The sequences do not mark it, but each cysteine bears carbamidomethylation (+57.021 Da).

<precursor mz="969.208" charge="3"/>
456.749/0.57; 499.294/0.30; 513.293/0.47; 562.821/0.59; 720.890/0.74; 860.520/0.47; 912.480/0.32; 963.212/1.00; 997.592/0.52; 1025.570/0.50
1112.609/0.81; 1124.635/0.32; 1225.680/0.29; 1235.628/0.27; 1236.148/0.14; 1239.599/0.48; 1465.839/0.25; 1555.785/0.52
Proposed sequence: ALRDTGINAIVLLDSQIDHTTGLLSLR
How sure: good, 90%
Mods: none
Formula: C126H217N37O41
Calculated mass: 2904.6033 Da
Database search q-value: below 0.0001
Protein match: Coenzyme PQQ synthesis protein B (pqqB, Q88QV5)
Observed mass: 2904.602 Da
Order not fixed by the main ion series: A1-A9, S15-Q16, T20-R27
Ions assigned: y8 = 860.52 | y9 = 997.59 | y9²⁺ = 499.29 | y10 = 1112.61 | y11 = 1225.68 | y13²⁺ = 720.89 | y14 = 1555.79 | b9 = 912.48 | b9²⁺ = 456.75 | b10 = 1025.57 | b10²⁺ = 513.29 | b11 = 1124.64 | b11²⁺ = 562.82 | b14 = 1465.84 | precursor-H2O³⁺ = 963.21

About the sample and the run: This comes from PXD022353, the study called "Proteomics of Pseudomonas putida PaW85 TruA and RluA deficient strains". The biological material was derived from Pseudomonas putida KT2440. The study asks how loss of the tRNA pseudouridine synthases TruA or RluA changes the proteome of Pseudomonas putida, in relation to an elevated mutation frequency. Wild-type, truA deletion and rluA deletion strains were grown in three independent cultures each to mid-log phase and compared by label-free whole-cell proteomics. Sample conditions: strain: PaW85 (KT2440 isogenic); material: whole cells; genotype: rluA deletion; medium: M9 glucose + casamino acids; time: mid-log phase. The sample was digested using trypsin. Source instrument: LTQ Orbitrap XL.